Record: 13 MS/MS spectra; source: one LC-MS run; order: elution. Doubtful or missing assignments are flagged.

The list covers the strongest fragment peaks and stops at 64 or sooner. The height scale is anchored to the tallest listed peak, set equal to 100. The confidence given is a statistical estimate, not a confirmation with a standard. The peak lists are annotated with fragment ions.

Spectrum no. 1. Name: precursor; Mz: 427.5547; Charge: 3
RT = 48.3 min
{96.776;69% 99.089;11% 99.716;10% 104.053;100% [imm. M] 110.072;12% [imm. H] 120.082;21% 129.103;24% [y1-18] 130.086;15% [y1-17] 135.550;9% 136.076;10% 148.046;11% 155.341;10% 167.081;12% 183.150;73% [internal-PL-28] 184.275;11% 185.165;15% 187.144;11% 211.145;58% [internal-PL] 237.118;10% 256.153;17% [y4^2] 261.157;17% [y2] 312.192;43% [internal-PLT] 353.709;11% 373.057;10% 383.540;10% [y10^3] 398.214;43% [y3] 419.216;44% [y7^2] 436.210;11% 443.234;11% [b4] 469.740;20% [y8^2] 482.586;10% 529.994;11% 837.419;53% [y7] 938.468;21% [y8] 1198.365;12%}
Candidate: MPLTPNDIHNK picked at isotope +1
Chance of being right: 0.99

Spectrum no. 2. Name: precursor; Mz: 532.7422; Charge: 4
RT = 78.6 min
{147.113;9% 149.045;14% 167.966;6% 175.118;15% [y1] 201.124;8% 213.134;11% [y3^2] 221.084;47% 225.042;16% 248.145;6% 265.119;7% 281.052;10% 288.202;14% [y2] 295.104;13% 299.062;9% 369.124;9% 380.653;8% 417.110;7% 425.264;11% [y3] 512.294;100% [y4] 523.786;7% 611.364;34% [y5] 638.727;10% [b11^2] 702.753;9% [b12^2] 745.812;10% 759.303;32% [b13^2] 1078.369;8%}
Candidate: ASFEC[Carbamidomethyl]AEEKADQLVSHLR and a calcium ion in place of two protons (+37.947 Da), position not fixed by the fragments
Chance of being right: 0.40

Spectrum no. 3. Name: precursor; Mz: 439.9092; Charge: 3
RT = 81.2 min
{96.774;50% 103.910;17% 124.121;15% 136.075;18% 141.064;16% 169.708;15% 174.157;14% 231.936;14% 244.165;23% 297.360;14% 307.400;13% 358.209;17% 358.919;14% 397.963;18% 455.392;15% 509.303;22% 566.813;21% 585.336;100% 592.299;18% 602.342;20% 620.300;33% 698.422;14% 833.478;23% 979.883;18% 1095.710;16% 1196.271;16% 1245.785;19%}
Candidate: no confident match

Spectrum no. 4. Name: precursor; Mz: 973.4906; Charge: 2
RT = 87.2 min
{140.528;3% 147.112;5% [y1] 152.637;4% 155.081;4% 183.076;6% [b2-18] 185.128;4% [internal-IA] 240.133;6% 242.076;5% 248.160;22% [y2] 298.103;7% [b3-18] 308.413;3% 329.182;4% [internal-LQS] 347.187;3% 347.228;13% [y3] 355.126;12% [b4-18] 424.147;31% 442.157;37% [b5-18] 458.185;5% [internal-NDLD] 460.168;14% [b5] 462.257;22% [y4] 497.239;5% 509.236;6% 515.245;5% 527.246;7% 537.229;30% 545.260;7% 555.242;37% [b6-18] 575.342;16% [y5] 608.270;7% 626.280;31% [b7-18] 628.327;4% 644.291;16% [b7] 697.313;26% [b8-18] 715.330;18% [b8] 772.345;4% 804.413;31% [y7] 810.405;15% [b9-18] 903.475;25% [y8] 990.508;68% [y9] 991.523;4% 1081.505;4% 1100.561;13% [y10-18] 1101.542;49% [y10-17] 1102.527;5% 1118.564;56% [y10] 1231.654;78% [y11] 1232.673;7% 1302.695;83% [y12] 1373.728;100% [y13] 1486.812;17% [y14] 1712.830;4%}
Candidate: EADGSIAALQSVNDLDVTK
Chance of being right: 0.75

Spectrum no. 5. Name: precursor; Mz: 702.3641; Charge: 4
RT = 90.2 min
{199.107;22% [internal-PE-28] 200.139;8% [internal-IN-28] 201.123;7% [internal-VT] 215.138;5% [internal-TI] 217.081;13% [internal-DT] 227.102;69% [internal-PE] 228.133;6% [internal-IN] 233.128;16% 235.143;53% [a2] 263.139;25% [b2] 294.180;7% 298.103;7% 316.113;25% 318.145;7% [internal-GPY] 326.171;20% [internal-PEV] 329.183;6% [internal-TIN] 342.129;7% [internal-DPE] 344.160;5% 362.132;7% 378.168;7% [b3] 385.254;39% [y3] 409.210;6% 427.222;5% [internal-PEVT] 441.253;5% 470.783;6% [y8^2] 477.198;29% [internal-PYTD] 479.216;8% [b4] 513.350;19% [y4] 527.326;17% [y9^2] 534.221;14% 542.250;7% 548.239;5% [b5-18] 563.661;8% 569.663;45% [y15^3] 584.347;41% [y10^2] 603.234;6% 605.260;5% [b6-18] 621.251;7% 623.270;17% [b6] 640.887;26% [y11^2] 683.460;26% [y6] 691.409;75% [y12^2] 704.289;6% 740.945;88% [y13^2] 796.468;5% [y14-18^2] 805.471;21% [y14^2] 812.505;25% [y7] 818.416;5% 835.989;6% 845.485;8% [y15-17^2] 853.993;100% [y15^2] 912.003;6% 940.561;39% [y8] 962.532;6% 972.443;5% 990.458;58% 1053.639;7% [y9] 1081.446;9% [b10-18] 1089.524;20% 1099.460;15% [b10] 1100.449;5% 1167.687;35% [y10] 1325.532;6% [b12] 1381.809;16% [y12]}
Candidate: VYDTSGPYTDPEVTINIQEGLKPLR picked at isotope +1
Chance of being right: 0.99

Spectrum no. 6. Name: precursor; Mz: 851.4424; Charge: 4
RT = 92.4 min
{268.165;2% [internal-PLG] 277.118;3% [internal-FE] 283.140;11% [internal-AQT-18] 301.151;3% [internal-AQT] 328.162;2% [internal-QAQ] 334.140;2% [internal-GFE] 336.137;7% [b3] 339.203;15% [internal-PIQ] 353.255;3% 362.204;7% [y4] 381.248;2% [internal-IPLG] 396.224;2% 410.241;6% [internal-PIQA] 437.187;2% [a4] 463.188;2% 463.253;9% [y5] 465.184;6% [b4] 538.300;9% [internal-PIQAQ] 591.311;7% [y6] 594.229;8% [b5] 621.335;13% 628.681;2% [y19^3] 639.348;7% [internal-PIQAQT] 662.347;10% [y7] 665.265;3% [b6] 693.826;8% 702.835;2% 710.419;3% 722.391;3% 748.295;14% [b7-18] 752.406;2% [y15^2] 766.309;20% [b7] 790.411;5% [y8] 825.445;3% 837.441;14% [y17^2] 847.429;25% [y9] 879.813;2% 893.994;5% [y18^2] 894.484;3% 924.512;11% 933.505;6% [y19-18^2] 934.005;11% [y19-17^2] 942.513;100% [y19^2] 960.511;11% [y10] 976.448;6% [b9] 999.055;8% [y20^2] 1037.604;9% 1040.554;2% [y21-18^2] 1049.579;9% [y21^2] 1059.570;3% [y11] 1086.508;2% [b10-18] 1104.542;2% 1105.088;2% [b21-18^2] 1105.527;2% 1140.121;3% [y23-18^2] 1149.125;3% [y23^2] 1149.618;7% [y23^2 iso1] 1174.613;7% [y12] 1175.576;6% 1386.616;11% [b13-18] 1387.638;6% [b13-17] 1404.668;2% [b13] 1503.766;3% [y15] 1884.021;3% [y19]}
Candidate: MGFEEATPIQAQTIPLGLSNKDVIGQAQTGTGK picked at isotope +2
Chance of being right: 0.99

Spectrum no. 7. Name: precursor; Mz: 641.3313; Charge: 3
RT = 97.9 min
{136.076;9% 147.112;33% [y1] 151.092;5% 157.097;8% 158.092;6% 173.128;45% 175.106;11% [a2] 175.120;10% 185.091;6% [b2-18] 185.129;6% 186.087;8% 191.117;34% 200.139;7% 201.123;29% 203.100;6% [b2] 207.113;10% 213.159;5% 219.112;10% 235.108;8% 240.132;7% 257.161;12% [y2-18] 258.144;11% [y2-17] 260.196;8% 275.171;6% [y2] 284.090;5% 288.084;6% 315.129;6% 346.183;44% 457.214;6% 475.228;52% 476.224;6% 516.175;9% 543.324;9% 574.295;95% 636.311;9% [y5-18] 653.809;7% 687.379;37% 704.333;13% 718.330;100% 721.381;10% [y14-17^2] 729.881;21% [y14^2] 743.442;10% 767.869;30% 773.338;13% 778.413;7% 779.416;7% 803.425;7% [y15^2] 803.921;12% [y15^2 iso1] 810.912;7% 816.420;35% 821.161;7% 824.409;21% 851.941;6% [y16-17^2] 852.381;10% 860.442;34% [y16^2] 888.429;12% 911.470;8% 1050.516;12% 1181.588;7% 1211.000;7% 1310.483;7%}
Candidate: TTNFNAGPAALPLEVLQK, carrying a potassium ion in place of a proton (+37.956 Da) at an undetermined site
Chance of being right: 0.40

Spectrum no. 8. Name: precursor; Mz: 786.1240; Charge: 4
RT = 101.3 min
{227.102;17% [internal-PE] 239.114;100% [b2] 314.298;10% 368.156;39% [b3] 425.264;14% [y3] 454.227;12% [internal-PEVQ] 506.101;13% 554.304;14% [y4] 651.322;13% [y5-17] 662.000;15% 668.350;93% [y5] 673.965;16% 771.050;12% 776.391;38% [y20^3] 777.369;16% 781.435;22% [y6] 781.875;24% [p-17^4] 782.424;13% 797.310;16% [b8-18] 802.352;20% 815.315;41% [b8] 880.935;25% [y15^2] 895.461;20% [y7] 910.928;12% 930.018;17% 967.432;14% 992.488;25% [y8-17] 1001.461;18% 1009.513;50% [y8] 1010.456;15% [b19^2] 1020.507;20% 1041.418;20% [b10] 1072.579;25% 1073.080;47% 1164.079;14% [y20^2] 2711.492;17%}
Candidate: THESDTGSPEVQIAILTDSINNLNEHLR + a calcium ion in place of two protons (+37.947 Da) (site open)
Chance of being right: 0.40

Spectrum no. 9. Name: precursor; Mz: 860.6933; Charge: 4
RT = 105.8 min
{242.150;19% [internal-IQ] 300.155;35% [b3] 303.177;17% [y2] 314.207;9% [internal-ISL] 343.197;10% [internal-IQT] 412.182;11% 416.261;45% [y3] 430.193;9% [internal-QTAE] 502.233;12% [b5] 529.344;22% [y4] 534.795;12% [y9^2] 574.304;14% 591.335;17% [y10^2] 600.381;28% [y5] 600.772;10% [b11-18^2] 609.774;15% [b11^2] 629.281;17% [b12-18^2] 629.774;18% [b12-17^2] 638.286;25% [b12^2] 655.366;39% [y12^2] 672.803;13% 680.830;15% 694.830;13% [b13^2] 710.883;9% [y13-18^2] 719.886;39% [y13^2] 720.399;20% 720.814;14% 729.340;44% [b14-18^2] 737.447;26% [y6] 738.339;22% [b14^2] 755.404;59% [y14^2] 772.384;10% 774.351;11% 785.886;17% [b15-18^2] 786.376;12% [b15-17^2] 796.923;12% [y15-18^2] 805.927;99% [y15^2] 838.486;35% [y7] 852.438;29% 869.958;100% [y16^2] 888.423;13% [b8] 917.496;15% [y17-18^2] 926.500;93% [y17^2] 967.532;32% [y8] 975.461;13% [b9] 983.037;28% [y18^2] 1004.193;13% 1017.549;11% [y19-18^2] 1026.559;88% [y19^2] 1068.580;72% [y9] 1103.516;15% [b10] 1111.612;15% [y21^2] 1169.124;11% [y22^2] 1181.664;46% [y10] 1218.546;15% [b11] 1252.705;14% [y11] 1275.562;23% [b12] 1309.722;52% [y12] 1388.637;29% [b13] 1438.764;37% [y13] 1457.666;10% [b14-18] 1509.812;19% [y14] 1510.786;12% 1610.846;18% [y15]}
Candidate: GLEMASK[Carbamidomethyl]NSQDGISLIQTAEGALTETHAILQR
Chance of being right: 0.70

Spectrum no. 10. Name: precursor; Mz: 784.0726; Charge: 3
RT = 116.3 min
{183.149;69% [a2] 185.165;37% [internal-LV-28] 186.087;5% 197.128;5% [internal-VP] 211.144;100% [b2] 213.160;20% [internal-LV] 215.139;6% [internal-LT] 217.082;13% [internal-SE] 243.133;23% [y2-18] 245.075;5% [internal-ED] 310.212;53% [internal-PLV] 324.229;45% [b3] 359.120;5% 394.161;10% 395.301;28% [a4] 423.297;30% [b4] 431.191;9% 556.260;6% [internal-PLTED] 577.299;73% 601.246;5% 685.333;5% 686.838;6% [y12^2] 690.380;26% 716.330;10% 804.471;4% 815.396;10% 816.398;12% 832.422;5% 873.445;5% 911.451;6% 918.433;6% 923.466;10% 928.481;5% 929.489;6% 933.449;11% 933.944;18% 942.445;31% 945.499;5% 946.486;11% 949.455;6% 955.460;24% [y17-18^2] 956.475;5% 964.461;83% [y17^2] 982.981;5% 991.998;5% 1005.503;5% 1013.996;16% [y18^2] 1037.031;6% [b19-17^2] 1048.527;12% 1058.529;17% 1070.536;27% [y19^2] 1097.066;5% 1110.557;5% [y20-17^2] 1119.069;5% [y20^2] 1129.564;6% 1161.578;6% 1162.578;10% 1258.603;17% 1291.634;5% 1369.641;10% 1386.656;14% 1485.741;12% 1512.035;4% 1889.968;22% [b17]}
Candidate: LPLVPLTEDERLSLSSTISEL plus a calcium ion in place of two protons (+37.947 Da), site not determined
Chance of being right: 0.40

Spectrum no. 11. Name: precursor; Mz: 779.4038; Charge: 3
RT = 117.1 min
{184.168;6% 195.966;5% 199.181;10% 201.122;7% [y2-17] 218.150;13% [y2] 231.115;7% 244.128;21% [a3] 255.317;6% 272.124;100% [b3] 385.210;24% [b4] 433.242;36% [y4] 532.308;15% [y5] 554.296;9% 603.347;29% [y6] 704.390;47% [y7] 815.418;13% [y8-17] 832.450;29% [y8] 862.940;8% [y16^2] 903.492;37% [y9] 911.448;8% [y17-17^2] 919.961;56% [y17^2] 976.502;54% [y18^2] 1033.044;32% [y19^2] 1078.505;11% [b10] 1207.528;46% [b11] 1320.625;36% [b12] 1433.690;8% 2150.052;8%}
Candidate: DGVILNDESLELLAQTAVSQAK + a sodium ion in place of a proton (+21.982 Da) (site open)
Chance of being right: 0.90

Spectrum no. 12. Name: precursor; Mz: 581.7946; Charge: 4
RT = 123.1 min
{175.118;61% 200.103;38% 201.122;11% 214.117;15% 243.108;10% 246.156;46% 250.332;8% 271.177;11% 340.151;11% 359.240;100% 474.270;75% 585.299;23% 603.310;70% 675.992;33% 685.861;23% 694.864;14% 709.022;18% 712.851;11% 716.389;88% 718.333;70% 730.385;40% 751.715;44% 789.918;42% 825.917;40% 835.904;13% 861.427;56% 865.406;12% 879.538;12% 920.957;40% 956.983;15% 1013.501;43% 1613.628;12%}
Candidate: no confident match

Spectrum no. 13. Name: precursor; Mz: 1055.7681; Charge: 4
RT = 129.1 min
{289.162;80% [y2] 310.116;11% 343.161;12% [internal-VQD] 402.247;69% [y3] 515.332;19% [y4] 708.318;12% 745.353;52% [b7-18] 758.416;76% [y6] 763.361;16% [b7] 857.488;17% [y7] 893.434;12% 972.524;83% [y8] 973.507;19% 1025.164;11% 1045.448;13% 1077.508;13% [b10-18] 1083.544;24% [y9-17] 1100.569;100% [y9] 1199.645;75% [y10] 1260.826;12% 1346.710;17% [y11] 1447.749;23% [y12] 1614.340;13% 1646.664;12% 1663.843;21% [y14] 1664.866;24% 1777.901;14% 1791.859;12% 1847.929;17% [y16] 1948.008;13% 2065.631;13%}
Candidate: ETTGFNIFNASSYLTIDENGPVALSETFVQDVNEILNR picked at isotope +2
Chance of being right: 0.60
Runners-up: ETTGFNIFNASSYLTIDEN[Deamidated]GPVALSETFVQDVNEILNR picked at isotope +1 (confidence 0.30)
The 1 Da shift has two readings: isotope or deamidation.

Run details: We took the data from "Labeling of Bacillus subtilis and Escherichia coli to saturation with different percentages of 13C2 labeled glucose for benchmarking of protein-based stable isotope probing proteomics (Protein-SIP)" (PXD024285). Organisms in this study: Escherichia coli and Bacillus subtilis subsp. subtilis 6051-HGW. Recorded for this sample: strain: ATCC 6051; material: cells; medium: Bacillus minimal medium with glucose; treatment: glucose-2-13C labeling; dose: 0% 13C2 glucose (natural abundance). The protease used was trypsin. Precursors were fragmented using HCD; instrument: Q Exactive Plus.